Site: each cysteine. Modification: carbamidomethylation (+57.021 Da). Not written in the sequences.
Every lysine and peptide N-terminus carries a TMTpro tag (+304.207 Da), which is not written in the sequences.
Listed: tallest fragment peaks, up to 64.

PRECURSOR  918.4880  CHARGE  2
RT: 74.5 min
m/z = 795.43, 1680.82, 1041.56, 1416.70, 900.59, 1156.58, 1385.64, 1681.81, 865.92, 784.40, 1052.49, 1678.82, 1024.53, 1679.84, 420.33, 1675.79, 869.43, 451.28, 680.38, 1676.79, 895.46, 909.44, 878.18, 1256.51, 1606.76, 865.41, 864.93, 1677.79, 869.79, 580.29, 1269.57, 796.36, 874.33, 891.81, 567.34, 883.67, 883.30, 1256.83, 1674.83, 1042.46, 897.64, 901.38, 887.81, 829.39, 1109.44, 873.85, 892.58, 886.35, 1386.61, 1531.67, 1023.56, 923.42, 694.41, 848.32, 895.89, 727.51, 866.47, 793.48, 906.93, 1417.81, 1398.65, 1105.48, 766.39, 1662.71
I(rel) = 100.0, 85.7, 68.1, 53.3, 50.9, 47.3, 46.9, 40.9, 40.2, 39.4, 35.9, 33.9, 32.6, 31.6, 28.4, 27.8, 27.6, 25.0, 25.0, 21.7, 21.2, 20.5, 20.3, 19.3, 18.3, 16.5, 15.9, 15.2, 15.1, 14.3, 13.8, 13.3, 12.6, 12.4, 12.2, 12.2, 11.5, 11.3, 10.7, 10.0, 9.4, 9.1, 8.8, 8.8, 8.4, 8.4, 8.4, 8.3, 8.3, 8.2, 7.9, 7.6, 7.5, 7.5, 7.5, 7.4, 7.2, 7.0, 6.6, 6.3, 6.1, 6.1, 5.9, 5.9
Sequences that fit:
#1 DFIDQEGFEK (prob. 99%)
Modifications: only the fixed ones
Elemental formula: C71[13C]14H128N14[15N]4O26
Calculated monoisotopic mass: 1834.9598 Da
Share of listed intensity explained: 51%
Bonds covered: 9 of 9
Source protein: Sulfurtransferase (KY5_3789c, A0A291QBE7)
Residues: 58-67
Observed mass: 1834.961 Da
Residues whose order the peaks leave open: none
Marked peaks: 420.33 (b1), 451.28 (y1), 567.34 (b2), 580.29 (y2), 680.38 (b3), 727.51 (y3), 766.39 (y4-H2O), 784.40 (y4), 795.43 (b4), 796.36 (b4 iso1), 895.46 (y5-H2O or a5), 909.44 (p-H2O++), 923.42 (b5), 1023.56 (y6-H2O), 1024.53 (y6-NH3 or a6), 1041.56 (y6), 1042.46 (y6 iso1), 1052.49 (b6), 1109.44 (b7), 1156.58 (y7), 1256.51 (b8), 1269.57 (y8), 1385.64 (b9), 1386.61 (b9 iso1), 1398.65 (y9-H2O), 1416.70 (y9), 1417.81 (y9 iso1)

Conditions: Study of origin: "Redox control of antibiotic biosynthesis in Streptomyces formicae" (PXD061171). The sample was taken from Streptomyces formicae. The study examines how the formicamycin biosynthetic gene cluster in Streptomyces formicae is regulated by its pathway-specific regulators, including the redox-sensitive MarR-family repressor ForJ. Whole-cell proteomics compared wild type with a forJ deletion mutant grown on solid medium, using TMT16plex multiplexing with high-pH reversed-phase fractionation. The sample: material: whole-cell biomass; medium: SFM agar; time: 5 days growth. Cleaved with trypsin. For these measurements the instrument was Orbitrap Eclipse and fragmentation was done by CID. Low-resolution MS/MS; allow 0.5 m/z on fragment masses.